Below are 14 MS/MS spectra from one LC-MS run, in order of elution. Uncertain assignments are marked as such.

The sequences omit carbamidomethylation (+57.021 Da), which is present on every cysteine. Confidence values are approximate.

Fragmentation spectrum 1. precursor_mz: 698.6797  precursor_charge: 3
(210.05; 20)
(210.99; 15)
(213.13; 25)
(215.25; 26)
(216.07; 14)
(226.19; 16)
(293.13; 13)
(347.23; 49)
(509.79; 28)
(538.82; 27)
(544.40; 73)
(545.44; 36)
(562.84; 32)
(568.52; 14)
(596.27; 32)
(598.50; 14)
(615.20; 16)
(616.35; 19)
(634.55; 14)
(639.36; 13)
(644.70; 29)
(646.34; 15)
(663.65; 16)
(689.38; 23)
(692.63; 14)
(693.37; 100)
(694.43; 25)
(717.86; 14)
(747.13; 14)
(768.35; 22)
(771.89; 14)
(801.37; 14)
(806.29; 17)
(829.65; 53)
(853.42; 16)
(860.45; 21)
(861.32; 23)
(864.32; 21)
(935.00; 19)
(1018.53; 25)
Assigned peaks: 213.13: y3^2+; 226.19: b2; 347.23: y7^2+; 509.79: y10^2+; 538.82: b10^2+; 596.27: y6; 644.70: b12^2+; 646.34: b6-H2O; 693.37: y7; 694.43: y7 13C; 806.29: y8; 864.32: b8; 935.00: y18^2+; 1018.53: y10
Sequences that fit:
- PKPEPDAEPDPDLPGGGLHR, probability 0.90
Calculated monoisotopic mass: 2093.0178 Da
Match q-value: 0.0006
Observed mass: 2093.017 Da

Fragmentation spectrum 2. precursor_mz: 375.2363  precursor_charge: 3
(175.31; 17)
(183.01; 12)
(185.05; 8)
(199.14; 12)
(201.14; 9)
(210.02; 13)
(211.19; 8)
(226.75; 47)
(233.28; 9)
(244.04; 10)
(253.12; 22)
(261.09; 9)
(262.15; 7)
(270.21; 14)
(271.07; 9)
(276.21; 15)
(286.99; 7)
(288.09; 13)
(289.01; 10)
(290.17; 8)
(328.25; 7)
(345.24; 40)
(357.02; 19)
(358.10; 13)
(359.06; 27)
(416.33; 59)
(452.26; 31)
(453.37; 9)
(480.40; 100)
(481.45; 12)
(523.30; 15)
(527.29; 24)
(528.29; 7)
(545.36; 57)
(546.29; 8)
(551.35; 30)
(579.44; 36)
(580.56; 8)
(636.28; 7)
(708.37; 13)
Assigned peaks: 270.21: b2; 328.25: y3-NH3; 345.24: y3; 416.33: y4; 480.40: b4; 481.45: b4 13C; 527.29: y5-H2O; 545.36: y5; 546.29: y5 13C; 579.44: b5; 580.56: b5 13C; 708.37: b6
Sequences that fit:
- LRPLVEAGLR, probability 0.99
Calculated monoisotopic mass: 1122.6873 Da
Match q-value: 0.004
Observed mass: 1122.687 Da
Cleavage: one end was not made by the enzyme

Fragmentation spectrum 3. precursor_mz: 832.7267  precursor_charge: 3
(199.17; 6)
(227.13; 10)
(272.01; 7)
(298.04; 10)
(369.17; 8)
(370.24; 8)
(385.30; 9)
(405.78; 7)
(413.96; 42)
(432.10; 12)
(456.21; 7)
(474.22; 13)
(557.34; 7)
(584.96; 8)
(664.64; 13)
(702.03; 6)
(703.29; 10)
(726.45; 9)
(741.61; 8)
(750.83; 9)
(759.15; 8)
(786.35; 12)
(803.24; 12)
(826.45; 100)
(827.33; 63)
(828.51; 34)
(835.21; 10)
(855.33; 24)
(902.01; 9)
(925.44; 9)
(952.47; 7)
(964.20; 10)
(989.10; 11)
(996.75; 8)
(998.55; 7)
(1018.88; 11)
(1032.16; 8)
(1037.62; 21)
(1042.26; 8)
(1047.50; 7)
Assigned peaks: 272.01: y2; 385.30: y3; 413.96: y8^2+; 456.21: b5-H2O; 474.22: b5; 557.34: y5; 759.15: b7; 826.45: y8; 827.33: y8 13C; 835.21: b17^2+; 925.44: y9; 1042.26: b10
Sequences that fit:
- DSEAAERGPEGSSPEAVPGDATIPR as its M+1 isotope, probability 0.90
Calculated monoisotopic mass: 2494.1572 Da
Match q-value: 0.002
Observed mass: 2495.158 Da (M+1 peak)

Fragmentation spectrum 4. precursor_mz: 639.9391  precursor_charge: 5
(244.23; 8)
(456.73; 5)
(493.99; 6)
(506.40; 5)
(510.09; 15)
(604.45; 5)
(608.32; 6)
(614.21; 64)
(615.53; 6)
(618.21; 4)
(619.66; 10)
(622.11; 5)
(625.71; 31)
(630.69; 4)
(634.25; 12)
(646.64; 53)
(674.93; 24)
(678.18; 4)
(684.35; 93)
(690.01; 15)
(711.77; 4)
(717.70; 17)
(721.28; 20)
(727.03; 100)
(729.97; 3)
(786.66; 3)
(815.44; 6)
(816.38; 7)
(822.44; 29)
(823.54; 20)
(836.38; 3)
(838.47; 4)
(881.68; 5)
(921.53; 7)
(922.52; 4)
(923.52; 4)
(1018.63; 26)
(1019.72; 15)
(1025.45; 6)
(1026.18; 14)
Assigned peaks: 456.73: b9^2+; 510.09: y9^2+; 608.32: y5; 614.21: b17^3+ or b12^2+; 646.64: b18^3+; 684.35: b19^3+; 727.03: b20^3+; 815.44: b8; 822.44: y7; 921.53: y8; 922.52: y8 13C; 1018.63: y9; 1019.72: y9 13C; 1025.45: b19^2+
Sequences that fit:
- AGR[+14.0157]GETTKPEEGTERPEPIQPVTLNLSFK, probability 0.20
- AGRGETTK[+14.0157]PEEGTERPEPIQPVTLNLSFK, probability 0.15
Too few site-determining ions to place the modification firmly.
Observed mass: 3194.659 Da

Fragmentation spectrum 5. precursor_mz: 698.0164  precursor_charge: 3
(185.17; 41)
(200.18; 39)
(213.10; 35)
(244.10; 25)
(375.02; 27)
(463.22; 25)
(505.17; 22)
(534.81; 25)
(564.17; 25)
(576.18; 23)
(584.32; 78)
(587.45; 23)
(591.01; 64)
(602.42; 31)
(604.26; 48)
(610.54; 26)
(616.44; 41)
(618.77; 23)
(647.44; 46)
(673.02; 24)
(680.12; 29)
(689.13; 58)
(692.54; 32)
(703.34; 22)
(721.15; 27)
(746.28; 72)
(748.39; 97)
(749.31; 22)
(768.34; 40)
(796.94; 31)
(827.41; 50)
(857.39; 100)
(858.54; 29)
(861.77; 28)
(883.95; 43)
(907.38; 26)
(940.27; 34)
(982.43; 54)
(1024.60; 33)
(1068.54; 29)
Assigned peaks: 200.18: y2-H2O; 375.02: y8^2+; 463.22: y5; 505.17: b4; 534.81: b10^2+; 576.18: y6 or y17-H2O^3+; 584.32: b5-H2O; 602.42: b5; 616.44: b11^2+; 618.77: y12^2+; 647.44: y7; 673.02: b12^2+; 746.28: y15^2+; 748.39: y8; 749.31: y8 13C; 768.34: b7-H2O; 857.39: b8; 858.54: b8 13C; 861.77: y9; 1024.60: y10; 1068.54: b10
Sequences that fit:
- SCTRPPSAPNYLTAIGMGAK, probability 0.90
Calculated monoisotopic mass: 2091.0241 Da
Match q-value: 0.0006
Observed mass: 2091.027 Da
Cleavage: one end was not made by the enzyme

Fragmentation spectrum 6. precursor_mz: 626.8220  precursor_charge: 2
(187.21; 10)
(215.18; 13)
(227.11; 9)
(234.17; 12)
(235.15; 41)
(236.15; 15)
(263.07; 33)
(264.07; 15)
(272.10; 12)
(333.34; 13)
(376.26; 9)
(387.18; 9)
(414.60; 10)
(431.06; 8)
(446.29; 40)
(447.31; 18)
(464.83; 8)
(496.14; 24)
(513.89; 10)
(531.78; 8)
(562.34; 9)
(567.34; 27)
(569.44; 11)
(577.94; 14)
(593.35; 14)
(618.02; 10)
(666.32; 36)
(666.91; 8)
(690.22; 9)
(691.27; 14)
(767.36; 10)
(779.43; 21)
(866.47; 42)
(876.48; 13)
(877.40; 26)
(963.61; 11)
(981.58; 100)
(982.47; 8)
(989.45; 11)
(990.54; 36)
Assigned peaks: 272.10: y2; 387.18: y3; 569.44: y10^2+; 593.35: y5-H2O; 618.02: precursor-H2O^2+; 767.36: y6; 779.43: b7; 866.47: b8; 963.61: b9-H2O; 981.58: b9; 982.47: b9 13C
Sequences that fit:
- DSVALRHSN[+0.9840]PR, probability 0.98
Calculated monoisotopic mass: 1251.6320 Da
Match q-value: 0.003
Observed mass: 1251.629 Da

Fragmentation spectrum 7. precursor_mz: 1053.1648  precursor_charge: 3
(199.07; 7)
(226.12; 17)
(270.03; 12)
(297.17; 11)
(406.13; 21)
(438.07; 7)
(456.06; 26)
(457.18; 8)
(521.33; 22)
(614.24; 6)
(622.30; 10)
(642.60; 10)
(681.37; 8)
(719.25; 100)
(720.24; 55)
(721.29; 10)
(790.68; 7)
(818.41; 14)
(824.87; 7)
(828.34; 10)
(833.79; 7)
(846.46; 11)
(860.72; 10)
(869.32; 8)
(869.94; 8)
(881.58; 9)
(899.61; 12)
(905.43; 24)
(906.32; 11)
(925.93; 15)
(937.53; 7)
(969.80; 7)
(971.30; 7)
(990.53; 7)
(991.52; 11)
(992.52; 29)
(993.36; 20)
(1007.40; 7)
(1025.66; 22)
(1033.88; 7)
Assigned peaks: 226.12: b3-H2O; 406.13: y4; 438.07: b5-H2O; 456.06: b5; 457.18: b5 13C; 521.33: y5; 622.30: y6; 642.60: b13^2+; 681.37: b7; 719.25: y7; 720.24: y7 13C; 818.41: y8; 824.87: b17-H2O^2+; 833.79: b17^2+; 905.43: y9; 906.32: y9 13C; 925.93: b19^2+; 969.80: b20^2+; 991.52: y30^3+; 992.52: y10; 993.36: y10 13C; 1033.88: b21^2+
Sequences that fit:
- VSGPDPKPGSNCSPAQSALSEVSSVPTN[+0.9840]GMAK, probability 0.98
Calculated monoisotopic mass: 3156.4703 Da
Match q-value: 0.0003
Observed mass: 3156.473 Da

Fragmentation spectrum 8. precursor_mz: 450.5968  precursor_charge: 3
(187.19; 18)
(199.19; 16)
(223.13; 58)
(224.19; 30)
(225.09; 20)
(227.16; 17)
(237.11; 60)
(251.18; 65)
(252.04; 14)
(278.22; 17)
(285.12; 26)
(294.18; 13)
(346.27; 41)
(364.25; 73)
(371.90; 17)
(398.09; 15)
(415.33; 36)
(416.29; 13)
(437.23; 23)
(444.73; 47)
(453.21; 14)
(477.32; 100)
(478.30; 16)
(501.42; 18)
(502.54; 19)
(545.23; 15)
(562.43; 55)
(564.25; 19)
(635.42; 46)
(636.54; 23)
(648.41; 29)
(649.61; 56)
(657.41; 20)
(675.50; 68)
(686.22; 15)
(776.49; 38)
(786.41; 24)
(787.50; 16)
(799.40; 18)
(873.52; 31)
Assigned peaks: 223.13: a2; 251.18: b2; 278.22: y2; 346.27: b3-H2O; 364.25: b3; 415.33: y3; 416.29: y3 13C; 437.23: y7^2+; 444.73: precursor-H2O^3+; 477.32: b4; 478.30: b4 13C; 545.23: y4-NH3; 562.43: y4; 675.50: b6 or y5; 776.49: y6; 873.52: y7
Sequences that fit:
- HLLIPTLFHMK, probability 0.99
Calculated monoisotopic mass: 1348.7689 Da
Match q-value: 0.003
Observed mass: 1348.769 Da
Cleavage: one end was not made by the enzyme

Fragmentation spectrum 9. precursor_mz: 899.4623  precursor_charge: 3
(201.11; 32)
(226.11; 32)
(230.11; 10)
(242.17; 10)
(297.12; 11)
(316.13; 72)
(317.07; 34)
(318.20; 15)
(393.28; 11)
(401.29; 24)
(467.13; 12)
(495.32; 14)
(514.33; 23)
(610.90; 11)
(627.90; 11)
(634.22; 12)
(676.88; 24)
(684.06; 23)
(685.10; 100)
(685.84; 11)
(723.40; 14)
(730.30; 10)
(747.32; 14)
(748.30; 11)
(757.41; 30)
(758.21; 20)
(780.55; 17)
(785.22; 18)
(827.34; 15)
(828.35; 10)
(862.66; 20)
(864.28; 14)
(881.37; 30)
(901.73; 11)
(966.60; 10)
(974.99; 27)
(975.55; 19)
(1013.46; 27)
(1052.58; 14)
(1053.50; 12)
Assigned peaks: 242.17: b2; 514.33: y4; 634.22: b5; 684.06: b12^2+; 730.30: b6-NH3; 747.32: b6; 757.41: y15^2+; 827.34: y8; 862.66: y17^2+; 974.99: y19^2+; 1013.46: y10; 1052.58: b9-NH3
Sequences that fit:
- IQYTQIPQPLPSQSTGEGGAQPLER as its M+1 isotope, probability 0.90
Calculated monoisotopic mass: 2694.3613 Da
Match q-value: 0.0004
Observed mass: 2695.365 Da (M+1 peak)

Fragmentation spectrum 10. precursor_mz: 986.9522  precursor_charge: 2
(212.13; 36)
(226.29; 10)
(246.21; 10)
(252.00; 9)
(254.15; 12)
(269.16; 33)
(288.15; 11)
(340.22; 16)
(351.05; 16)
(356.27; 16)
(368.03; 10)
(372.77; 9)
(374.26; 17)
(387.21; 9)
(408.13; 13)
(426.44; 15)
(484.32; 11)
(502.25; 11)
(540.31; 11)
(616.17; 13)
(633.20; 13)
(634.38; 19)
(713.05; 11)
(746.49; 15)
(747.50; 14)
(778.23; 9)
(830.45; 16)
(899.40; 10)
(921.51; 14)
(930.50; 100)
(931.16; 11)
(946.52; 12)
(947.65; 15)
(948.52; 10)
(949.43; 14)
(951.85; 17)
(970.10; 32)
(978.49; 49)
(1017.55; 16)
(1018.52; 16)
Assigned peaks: 212.13: b2; 246.21: y2; 269.16: b3; 340.22: a4; 356.27: y3-H2O; 374.26: y3; 408.13: b5-NH3; 484.32: y4-H2O; 502.25: y4; 540.31: b6; 746.49: y6; 946.52: y8; 1017.55: y9
Sequences that fit:
- NPGVGN[+0.9840]GDDEAAELMQQVK, probability 0.98
Calculated monoisotopic mass: 1971.8844 Da
Observed mass: 1971.890 Da

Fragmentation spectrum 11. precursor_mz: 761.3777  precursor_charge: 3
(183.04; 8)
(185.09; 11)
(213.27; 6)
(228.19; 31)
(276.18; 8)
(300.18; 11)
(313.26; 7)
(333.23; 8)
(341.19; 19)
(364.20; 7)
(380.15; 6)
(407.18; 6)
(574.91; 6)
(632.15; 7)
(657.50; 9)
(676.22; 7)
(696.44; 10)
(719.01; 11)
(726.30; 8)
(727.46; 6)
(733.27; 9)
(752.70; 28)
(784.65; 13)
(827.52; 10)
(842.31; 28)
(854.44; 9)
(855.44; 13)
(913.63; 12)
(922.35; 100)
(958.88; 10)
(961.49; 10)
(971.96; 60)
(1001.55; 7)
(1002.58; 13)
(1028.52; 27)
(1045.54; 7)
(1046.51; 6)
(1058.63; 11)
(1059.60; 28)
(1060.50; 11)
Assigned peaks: 228.19: b3; 313.26: a4; 333.23: y3; 341.19: b4; 632.15: y11^2+; 719.01: y13^2+ or y19^3+; 784.65: y14^2+; 842.31: y15^2+; 922.35: y16^2+; 971.96: y17^2+; 1059.60: b20-H2O^2+
Sequences that fit:
- GAVLVCDMSSN[+0.9840]FLSRPVDVSK, probability 0.75
Observed mass: 2281.111 Da

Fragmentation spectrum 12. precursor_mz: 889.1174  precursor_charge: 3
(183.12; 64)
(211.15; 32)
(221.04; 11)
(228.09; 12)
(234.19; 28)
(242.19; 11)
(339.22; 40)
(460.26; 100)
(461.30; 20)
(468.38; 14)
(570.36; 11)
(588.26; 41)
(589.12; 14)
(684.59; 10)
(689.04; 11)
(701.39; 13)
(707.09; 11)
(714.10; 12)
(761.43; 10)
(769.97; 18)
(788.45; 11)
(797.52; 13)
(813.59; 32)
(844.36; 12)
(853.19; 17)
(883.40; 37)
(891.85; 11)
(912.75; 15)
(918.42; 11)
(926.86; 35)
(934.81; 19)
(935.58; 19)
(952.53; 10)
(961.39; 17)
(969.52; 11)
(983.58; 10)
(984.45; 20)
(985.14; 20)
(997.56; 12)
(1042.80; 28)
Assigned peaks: 183.12: a2; 211.15: b2; 234.19: y2; 339.22: b3; 460.26: y4; 461.30: y4 13C; 468.38: b4; 570.36: y5-H2O; 588.26: y5; 589.12: y5 13C; 701.39: y6; 788.45: b14^2+; 797.52: y7-NH3 or b7; 844.36: b15-NH3^2+ or b15-H2O^2+; 853.19: b15^2+; 883.40: precursor-H2O^3+; 926.86: b16^2+; 984.45: y17^2+; 997.56: b9
Sequences that fit:
- PLQEDDVAEIQHAEEFLIKPESK, probability 0.99
Calculated monoisotopic mass: 2664.3283 Da
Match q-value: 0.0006
Observed mass: 2664.330 Da

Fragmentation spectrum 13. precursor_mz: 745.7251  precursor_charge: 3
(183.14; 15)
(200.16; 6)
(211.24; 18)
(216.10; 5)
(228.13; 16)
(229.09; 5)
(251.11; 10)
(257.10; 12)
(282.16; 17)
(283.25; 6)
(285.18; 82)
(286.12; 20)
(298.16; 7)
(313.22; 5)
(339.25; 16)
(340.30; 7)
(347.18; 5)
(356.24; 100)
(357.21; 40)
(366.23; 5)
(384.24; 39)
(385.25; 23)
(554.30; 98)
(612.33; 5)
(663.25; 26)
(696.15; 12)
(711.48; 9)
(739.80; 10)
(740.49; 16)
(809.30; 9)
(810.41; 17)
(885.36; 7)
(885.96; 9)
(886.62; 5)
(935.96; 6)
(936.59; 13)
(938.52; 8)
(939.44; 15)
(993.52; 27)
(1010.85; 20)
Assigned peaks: 251.11: y2; 347.18: y3-H2O; 356.24: b7^2+; 612.33: b6; 663.25: b12^2+; 696.15: b20^3+; 711.48: b7 or b13^2+; 885.96: b17^2+; 935.96: b18^2+; 993.52: b19^2+
Sequences that fit:
- KGDVVIVLTGWRPGSGFTNTM, probability 0.80
Observed mass: 2234.153 Da

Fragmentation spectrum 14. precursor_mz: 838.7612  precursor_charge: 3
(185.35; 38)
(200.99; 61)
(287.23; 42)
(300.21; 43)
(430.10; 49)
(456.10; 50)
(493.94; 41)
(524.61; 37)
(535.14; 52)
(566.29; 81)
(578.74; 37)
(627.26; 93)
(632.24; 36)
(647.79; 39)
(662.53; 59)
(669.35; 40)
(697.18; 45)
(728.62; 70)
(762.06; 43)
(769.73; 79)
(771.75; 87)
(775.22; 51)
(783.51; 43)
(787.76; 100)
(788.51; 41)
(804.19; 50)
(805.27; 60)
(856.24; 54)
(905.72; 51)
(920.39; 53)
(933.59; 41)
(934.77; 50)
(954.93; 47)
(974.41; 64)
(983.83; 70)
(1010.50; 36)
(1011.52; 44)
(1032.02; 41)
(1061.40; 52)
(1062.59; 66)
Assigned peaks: no ion series assigned
Sequences that fit: no confident match
Observed mass: 2513.262 Da

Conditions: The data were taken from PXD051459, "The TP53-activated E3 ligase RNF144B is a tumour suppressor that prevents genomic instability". Source species: Mus musculus. Sample details: material: oncogene-expressing (E1A, HRas G12V) mouse embryonic fibroblasts; genotype: control shRNA (Renilla); medium: DMEM with 10% FBS. Peptides were produced with trypsin as the protease. Mass spectrometer: Orbitrap Eclipse. Fragmentation method: HCD. Fragment masses are of low resolution, good to about 0.5 m/z.